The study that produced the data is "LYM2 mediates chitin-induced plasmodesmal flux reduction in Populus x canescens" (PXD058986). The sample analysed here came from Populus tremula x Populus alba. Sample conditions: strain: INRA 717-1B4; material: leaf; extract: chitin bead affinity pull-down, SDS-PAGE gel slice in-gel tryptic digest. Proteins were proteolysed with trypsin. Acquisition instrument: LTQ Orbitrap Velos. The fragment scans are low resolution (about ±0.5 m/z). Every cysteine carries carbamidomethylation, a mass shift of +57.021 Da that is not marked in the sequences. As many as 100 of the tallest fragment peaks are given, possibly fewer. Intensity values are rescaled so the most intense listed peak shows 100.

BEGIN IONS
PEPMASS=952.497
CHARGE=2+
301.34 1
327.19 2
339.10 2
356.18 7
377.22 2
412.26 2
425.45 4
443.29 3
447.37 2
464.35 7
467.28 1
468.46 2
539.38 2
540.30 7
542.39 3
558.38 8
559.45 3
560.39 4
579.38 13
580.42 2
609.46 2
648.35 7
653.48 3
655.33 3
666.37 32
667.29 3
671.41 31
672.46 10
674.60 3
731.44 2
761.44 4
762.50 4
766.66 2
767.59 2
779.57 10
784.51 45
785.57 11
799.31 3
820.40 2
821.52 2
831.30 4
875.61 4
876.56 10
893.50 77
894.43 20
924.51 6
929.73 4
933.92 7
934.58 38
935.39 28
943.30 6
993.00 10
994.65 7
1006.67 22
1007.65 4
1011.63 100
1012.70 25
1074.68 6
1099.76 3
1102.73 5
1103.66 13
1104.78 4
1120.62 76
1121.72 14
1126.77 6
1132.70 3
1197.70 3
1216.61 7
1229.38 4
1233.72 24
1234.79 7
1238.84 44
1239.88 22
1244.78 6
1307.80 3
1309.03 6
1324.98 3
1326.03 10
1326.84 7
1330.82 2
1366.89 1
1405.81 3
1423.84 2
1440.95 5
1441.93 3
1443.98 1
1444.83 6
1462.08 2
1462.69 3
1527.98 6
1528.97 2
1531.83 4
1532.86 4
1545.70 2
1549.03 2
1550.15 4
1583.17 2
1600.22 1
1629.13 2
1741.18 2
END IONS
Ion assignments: 377.22 -> y3 +TEK, 464.35 -> y4 +S, 579.38 -> y5 +D, 666.37 -> y6 +S, 779.57 -> y7 +L, 893.50 -> y8 +N, 1006.67 -> y9 +L, 1120.62 -> y10 +N, 1233.72 -> y11 +I, 356.18 -> b3 +[Acetyl]-SLL, 443.29 -> b4 +S, 558.38 -> b5 +D, 671.41 -> b6 +L, 784.51 -> b7 +I, 1011.63 -> b9 +NL, 1238.84 -> b11 +NL, 1440.95 -> b13 +SD, 1527.98 -> b14 +S, 648.35 -> y6-H2O, 761.44 -> y7-H2O, 876.56 -> y8-NH3, 1103.66 -> y10-NH3, 1216.61 -> y11-NH3, 1444.83 -> y13-NH3, 1531.83 -> y14-NH3, 425.45 -> b4-H2O, 540.30 -> b5-H2O, 653.48 -> b6-H2O, 994.65 -> b9-NH3, 1307.80 -> b12-H2O, 1423.84 -> b13-NH3, 559.45 -> b5+i, 580.42 -> y5+i, 667.29 -> y6+i, 672.46 -> b6+i, 785.57 -> b7+i, 894.43 -> y8+i, 1007.65 -> y9+i, 1012.70 -> b9+i, 1104.78 -> y10-NH3+i, 1121.72 -> y10+i, 1234.79 -> y11+i, 1239.88 -> b11+i, 1441.93 -> b13+i, 1528.97 -> b14+i, 1532.86 -> y14-NH3+i
Best match: [Acetyl]-SLLSDLINLNLSDSTEK, probability 0.99
Molecular formula: C81H138N20O32
Calculated mass: 1902.9786 Da
Explained intensity: 75%
Backbone bonds with an ion: 12 of 16
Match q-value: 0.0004